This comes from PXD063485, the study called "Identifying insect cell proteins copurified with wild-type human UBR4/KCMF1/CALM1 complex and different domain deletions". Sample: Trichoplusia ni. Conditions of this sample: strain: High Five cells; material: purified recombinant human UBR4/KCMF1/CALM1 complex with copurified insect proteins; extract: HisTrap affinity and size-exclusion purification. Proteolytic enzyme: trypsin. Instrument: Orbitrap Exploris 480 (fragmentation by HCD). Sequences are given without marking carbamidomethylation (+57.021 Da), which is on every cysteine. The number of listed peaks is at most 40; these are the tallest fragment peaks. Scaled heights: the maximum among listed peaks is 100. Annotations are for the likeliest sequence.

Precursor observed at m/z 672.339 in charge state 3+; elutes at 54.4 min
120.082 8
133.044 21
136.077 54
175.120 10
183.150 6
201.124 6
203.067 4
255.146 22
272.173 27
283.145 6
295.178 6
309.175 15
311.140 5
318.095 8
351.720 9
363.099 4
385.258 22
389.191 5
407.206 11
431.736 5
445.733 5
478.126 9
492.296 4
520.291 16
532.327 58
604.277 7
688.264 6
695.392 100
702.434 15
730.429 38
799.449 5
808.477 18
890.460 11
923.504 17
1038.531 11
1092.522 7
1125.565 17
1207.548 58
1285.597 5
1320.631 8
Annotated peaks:
175.120,y1 +R
272.173,y2 +P
385.258,y3 +L
532.327,y4 +F
695.392,y5 +Y
808.477,y6 +I
923.504,y7 +D
1038.531,y8 +D
1125.565,y9 +S
1285.597,y10 +C
407.206,b3 +YSR
520.291,b4 +L
309.175,b5^2 +P
730.429,b6 +L
890.460,b7 +C
445.733,b7^2
1092.522,b9 +SD
1207.548,b10 +D
604.277,b10^2
1320.631,b11 +I
255.146,y2-NH3
389.191,b3-H2O
492.296,a4
702.434,a6
203.067,internal SD
283.145,internal YF-CO
311.140,internal YF
318.095,internal SDD
363.099,internal CSD
478.126,internal CSDD
688.264,internal PLCSDD
120.082,F immonium
133.044,C(cam) immonium
136.077,Y immonium
Candidates, best first:
1) YSRLPLCSDDIYFLPR | secure
Modified residues: only the fixed ones
Chemical formula: C92H139N23O26S
Theoretical neutral mass: 2013.9982 Da
Share of listed intensity explained: 95%
From protein: Uncharacterized protein LOC113496134 (LOC113496134, A0A7E5VRY9)
Residues: 671-686
Protein's organism: Trichoplusia ni